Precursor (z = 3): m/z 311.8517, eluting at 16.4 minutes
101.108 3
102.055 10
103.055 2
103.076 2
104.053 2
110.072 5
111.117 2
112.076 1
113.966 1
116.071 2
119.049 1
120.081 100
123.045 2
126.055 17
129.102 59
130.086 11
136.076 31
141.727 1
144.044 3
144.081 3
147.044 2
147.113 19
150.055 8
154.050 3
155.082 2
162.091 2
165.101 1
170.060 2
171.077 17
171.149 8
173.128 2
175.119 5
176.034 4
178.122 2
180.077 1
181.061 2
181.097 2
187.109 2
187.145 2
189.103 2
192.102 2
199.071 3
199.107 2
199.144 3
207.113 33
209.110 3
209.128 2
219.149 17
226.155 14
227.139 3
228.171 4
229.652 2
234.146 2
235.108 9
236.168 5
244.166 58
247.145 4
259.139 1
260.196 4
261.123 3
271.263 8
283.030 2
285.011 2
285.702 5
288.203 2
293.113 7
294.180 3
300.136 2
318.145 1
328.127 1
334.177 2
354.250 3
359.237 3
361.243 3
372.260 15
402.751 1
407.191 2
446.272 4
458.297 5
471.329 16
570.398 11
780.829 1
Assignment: ESFVVKPK 0.99
Modified residues: none
Elemental formula: C44H72N10O12
Calculated monoisotopic mass: 932.5331 Da
Error: +0.2 ppm
Backbone bonds with an ion: 7 of 7
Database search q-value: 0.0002
Annotated peaks: {"147.11": "y1", "244.17": "y2", "372.26": "y3", "471.33": "y4", "236.17": "y4++", "570.40": "y5", "285.70": "y5++", "359.24": "y6++", "402.75": "y7++", "129.10": "y1-H2O", "130.09": "y1-NH3", "226.16": "y2-H2O", "227.14": "y2-NH3", "354.25": "y3-H2O", "178.12": "y3-NH3++", "199.07": "b2-H2O", "102.06": "a1", "171.15": "int. VV-CO", "199.14": "int. VV", "207.11": "int. SF-CO", "219.15": "int. FV-CO", "228.17": "int. VK", "235.11": "int. SF", "247.15": "int. FV", "334.18": "int. SFV", "101.11": "Imm-K", "120.08": "Imm-F"}

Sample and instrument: The protease used was trypsin. Tandem mass spectra were obtained on Q Exactive HF by means of HCD fragmentation.